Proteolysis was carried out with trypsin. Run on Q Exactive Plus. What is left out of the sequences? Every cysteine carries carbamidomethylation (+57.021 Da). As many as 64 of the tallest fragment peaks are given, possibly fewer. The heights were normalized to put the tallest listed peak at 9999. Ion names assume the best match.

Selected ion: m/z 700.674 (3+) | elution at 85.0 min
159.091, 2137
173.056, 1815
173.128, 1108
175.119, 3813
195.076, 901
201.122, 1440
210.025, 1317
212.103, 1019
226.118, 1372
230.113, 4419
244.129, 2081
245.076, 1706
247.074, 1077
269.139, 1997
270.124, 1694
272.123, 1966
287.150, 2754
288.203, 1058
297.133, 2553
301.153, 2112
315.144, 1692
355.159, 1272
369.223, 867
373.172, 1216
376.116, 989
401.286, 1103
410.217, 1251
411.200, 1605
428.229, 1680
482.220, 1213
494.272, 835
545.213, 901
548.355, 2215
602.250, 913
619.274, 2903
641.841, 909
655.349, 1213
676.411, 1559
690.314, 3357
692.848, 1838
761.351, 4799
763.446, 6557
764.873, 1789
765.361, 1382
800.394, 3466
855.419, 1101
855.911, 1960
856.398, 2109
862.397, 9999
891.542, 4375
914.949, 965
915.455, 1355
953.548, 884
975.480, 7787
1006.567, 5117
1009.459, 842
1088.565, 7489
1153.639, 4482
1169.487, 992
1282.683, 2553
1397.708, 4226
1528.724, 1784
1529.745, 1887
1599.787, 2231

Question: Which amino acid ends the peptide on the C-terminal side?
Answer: Arginine (R).

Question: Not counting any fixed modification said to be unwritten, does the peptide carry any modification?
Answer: Negative.

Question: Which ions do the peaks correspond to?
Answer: b(2) 173.056, int(VT-CO) 173.128, y(1) 175.119, int(VT) 201.122, int(TQ-H2O) 212.103, int(TQ) 230.113, a(3) 244.129, int(DE) 245.076, int(MD) 247.074, b(3) 272.123, y(2) 288.203, b(4)-H2O 355.159, b(4) 373.172, int(MDE) 376.116, y(3) 401.286, y(4) 548.355, y(10)^2 641.841, y(5) 676.411, y(6) 763.446, y(12)^2 764.873, y(13)^2 800.394, y(14)-H2O^2 855.419, y(14)-NH3^2 855.911, y(7) 891.542, y(15)^2 914.949, y(15)^2 M+1 915.455, y(8) 1006.567, y(9) 1153.639, y(10) 1282.683, y(11) 1397.708, y(13) 1599.787

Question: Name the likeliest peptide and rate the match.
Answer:
  DGVTQAMDEFDKSQFLLR, 99%

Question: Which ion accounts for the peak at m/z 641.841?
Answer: The peak at m/z 641.841 is y(10)^2: the last 10 residues (EFDKSQFLLR), charge 2+.

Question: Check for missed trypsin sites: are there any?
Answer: 1: after K12.

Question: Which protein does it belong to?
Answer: Ciliary microtubule inner protein 2A (CIMIP2A, A0AC11D695), residues 239 to 256 (other genes whose proteins hold it: 1).

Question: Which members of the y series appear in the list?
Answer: y1, y2, y3, y4, y5, y6, y7, y8, y9, y10, y11, y12, y13 and y15.